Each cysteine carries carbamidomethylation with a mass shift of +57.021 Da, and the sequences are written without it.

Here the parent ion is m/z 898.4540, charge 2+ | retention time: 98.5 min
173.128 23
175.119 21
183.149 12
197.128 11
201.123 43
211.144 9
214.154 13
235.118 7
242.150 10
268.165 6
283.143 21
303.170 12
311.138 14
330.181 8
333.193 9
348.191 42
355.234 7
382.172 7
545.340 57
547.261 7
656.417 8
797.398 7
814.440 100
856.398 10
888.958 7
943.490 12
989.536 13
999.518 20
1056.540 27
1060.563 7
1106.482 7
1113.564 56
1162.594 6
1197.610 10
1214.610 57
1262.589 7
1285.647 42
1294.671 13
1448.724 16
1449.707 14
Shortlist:
* SLFYATGGGQPGDSGLLR (0.99)
Explained intensity: 68%; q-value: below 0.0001; Organism: Ruegeria pomeroyi; Measured neutral mass: 1794.893 Da; Order taken from the database: S1-L2, G9-Q10, P11-D13, S14-L17
Labelled peaks: 175.12 -> y1; 545.34 -> y5; 814.44 -> y8; 999.52 -> y10; 1056.54 -> y11; 1113.56 -> y12; 1214.61 -> y13; 1285.65 -> y14; 201.12 -> b2; 348.19 -> b3; 330.18 -> b3-H2O; 173.13 -> a2; 283.14 -> FY-CO internal; 311.14 -> FY internal

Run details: Organisms in this study: Alteromonas macleodii and Ruegeria pomeroyi DSS-3. The protease here was trypsin. Recorded on Orbitrap Fusion.